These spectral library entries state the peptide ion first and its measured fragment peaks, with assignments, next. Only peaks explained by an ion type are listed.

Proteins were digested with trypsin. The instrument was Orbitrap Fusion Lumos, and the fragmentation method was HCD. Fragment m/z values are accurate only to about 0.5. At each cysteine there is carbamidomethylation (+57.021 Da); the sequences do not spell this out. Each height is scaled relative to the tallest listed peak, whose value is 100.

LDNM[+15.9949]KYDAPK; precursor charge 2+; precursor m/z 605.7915
(244.20,100) (y2)
(491.88,85) (y8++)
(549.46,75) (y9++)
(315.23,56) (y3 or a3)
(597.00,54) (prec-H2O++)
(593.31,46) (y5)
(721.45,43) (y6)
(967.44,33) (b8)
(226.17,24) (y2-H2O)
(896.46,23) (b7)
(430.28,21) (y4)
(229.16,21) (b2)
(722.49,21) (y6 M+1)
(982.58,18) (y8)
(343.19,18) (b3)
(490.29,18) (b4)
(201.12,15) (a2)
(575.28,14) (y5-H2O)
Certainty: firm